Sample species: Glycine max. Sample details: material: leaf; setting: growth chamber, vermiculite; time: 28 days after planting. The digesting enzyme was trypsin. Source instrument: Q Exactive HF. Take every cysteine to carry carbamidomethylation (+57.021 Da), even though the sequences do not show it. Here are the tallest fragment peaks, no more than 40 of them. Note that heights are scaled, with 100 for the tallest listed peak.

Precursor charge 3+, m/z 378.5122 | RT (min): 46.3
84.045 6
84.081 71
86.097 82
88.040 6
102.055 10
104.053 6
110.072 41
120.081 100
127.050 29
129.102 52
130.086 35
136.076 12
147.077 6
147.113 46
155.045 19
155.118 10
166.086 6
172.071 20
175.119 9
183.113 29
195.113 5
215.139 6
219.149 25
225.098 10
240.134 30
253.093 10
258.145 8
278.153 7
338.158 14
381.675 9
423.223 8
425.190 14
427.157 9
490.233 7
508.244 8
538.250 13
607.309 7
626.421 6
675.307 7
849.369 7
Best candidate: GNISSHDFEK
Certainty: firm, 99%
Precursor mass error: -0.1 ppm
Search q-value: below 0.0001
Measured neutral mass: 1132.515 Da
Residues whose order the peaks leave open: G1-N2, F8-E9
Interpreted peaks: 84.05: imm E-H2O; 84.08: imm K-NH3; 86.10: imm L/I; 88.04: imm D; 102.06: imm E; 110.07: imm H; 120.08: imm F; 129.10: y1-H2O; 130.09: y1-NH3; 147.11: y1; 155.05: b2-NH3; 172.07: b2; 225.10: internal SH; 253.09: internal HD; 258.15: y2-H2O; 338.16: y5^2; 381.68: y6^2; 423.22: y3; 425.19: y7^2; 427.16: internal SSHD; 538.25: y4; 675.31: y5; 849.37: y7